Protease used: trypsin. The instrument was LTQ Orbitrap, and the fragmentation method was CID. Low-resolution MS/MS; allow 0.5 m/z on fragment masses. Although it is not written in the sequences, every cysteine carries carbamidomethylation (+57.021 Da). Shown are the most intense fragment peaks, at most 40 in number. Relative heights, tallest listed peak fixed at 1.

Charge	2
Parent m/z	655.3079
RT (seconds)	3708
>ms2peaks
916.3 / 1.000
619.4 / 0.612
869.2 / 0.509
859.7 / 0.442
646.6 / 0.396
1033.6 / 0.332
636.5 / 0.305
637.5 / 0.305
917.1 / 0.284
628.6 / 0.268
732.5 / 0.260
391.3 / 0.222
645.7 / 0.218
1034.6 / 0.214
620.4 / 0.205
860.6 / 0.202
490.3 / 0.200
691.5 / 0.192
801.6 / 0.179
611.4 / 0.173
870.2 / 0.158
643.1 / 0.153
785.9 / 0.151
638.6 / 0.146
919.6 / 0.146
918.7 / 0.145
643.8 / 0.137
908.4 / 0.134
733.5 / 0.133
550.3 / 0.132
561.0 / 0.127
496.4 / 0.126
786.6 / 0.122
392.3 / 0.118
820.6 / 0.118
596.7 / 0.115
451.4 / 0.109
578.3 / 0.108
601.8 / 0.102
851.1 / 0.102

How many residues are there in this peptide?
10 residues long.

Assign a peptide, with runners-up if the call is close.
FEDWLEVSER
Estimated confidence: high

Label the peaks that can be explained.
391.3 -> y3, 392.3 -> b3, 490.3 -> y4, 550.3 -> a4, 578.3 -> b4, 619.4 -> y5, 620.4 -> y5 M+1, 646.6 -> prec-H2O²⁺, 691.5 -> b5, 732.5 -> y6, 733.5 -> y6 M+1, 820.6 -> b6, 918.7 -> y7, 919.6 -> b7, 1033.6 -> y8, 1034.6 -> y8 M+1